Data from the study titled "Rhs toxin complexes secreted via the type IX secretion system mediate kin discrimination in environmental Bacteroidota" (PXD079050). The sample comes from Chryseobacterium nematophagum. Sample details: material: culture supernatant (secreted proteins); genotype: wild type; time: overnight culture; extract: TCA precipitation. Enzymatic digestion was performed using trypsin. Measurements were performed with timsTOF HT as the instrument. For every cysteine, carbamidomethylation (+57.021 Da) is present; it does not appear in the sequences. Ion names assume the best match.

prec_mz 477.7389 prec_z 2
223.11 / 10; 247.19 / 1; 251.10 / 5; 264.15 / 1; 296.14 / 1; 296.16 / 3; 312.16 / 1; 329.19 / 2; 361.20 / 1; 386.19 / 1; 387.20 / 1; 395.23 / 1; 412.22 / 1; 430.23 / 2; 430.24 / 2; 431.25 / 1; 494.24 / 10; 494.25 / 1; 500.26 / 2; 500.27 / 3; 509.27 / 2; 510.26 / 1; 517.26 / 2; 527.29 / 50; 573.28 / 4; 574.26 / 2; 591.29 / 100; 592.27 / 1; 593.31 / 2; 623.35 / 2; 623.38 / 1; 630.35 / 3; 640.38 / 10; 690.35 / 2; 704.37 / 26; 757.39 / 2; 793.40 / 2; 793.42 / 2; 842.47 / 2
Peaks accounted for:
m/z 223.11: a2
m/z 251.10: b2
m/z 264.15: y5-CH4SO 2+
m/z 296.16: y5 2+
m/z 430.24: y4-CH4SO
m/z 494.24: y4
m/z 527.29: y5-CH4SO
m/z 573.28: y5-H2O
m/z 574.26: y5-NH3
m/z 591.29: y5
m/z 640.38: y6-CH4SO
m/z 704.37: y6
Shortlist: {"SYLPTM(ox)AR": "90%"}
PTMs: oxidation on M6
Monoisotopic mass: 953.4641 Da
Share of listed intensity explained: 83%
Backbone bonds with an ion: 3 of 7
Species: Chryseobacterium nematophagum